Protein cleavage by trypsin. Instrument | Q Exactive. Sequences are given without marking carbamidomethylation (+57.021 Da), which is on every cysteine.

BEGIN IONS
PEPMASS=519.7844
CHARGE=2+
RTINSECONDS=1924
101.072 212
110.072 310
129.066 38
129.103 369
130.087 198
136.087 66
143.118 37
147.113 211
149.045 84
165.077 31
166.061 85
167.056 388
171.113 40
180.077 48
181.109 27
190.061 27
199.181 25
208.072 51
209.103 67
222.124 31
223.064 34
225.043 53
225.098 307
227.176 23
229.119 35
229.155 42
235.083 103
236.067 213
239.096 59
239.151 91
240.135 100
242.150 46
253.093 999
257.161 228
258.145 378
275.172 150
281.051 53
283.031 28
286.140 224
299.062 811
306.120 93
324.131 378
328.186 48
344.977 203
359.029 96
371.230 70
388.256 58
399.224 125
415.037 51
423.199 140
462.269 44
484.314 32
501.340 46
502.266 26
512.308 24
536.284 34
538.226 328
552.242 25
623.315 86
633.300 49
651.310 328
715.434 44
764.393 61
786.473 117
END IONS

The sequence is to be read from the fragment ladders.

Neutral mass 1037.554 Da (precursor m/z 519.7844, 2+).

Take water plus a proton (19.018) as the start and read the y series from the C-terminus:
y1 147.113: +128.095 = K
y2 275.172: +128.059 = Q
y3 388.256: +113.084 = L/I
y4 501.340: +113.084 = L/I
y6 715.434: +214.094 = possibly D + V
y7 786.473: +71.039 = A
Intact peptide (MH+) less the final y ion: 252.09 = possibly D + H

For the b series, read from the N-terminus and start from a proton (1.007):
b2 253.093: +252.086 = possibly D + H
b3 324.131: +71.038 = A
b4 423.199: +99.068 = V
b5 538.226: +115.027 = D
b6 651.310: +113.084 = L/I
b7 764.393: +113.083 = L/I
From the final b ion to the full peptide (MH+, water subtracted): 256.16 = possibly K + Q

What the steps support is {252.086}AVDLLQK; they leave the rest open. L is written for L/I.

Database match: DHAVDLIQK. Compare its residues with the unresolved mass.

- DH: calculated 252.086, observed 252.086
The whole peptide comes to 1037.551 Da, against 1037.554 measured.

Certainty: 99%
Identified fragments:
- imm Q, 101.07
- imm H, 110.07
- y1-H2O, 129.10
- y1-NH3, 130.09
- int. AV-CO, 143.12
- y1, 147.11
- int. AV, 171.11
- int. HA-CO, 181.11
- int. LI-CO, 199.18
- int. HA, 209.10
- a2, 225.10
- int. LI, 227.18
- int. DL, 229.12
- b2-H2O, 235.08
- int. IQ, 242.15
- b2, 253.09
- y2-H2O, 257.16
- y2-NH3, 258.15
- y2, 275.17
- int. AVD, 286.14
- b3-H2O, 306.12
- b3, 324.13
- int. VDL, 328.19
- y3-NH3, 371.23
- y3, 388.26
- int. AVDL, 399.22
- b4, 423.20
- y8(2+), 462.27
- y4-NH3, 484.31
- y4, 501.34
- b5, 538.23
- a6, 623.32
- b6-H2O, 633.30
- b6, 651.31
- y6, 715.43
- b7, 764.39
- y7, 786.47